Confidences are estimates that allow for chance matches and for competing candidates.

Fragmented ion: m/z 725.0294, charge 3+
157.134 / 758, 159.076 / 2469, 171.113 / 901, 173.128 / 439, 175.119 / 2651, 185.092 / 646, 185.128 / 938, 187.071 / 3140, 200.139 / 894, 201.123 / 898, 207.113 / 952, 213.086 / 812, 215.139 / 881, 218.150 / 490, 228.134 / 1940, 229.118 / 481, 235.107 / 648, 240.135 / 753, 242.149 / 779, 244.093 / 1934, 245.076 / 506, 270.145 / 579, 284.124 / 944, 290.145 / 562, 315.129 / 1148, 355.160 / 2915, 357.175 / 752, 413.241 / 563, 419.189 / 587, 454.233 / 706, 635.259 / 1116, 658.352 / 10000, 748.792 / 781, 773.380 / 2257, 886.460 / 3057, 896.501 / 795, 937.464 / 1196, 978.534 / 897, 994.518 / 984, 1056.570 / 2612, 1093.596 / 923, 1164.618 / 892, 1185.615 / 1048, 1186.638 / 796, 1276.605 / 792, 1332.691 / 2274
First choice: DAIGAVQDAFEAVLDPEKER (99%)
Elemental formula: C94H149N25O34
Error: -1.6 ppm
Bonds covered: 10 of 19
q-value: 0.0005
From protein: Protein translocase subunit SecA (PANT1444_LOCUS21995, A0A7S0NGF1)
Residues: 614-633
Taxon: Phaeocystis antarctica
Neutral mass: 2172.066 Da
Annotated peaks: 157.134 int(AI-CO); 159.076 a2; 171.113 int(IG); 175.119 y1; 185.092 int(DP-CO); 185.128 int(AI); 187.071 b2; 200.139 int(VQ-CO); 201.123 int(LD-CO); 213.086 int(DP); 228.134 int(VQ); 229.118 int(LD); 242.149 int(AIG); 244.093 int(QD); 315.129 int(QDA); 357.175 b4; 413.241 int(EAVL); 658.352 y5; 773.380 y6; 886.460 y7; 937.464 y17^2; 1056.570 y9; 1185.615 y10; 1332.691 y11

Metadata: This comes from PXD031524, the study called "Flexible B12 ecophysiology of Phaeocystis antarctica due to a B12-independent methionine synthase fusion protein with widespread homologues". The sample was taken from Phaeocystis antarctica. The digest was prepared with trypsin. Tandem mass spectra were obtained on Q Exactive.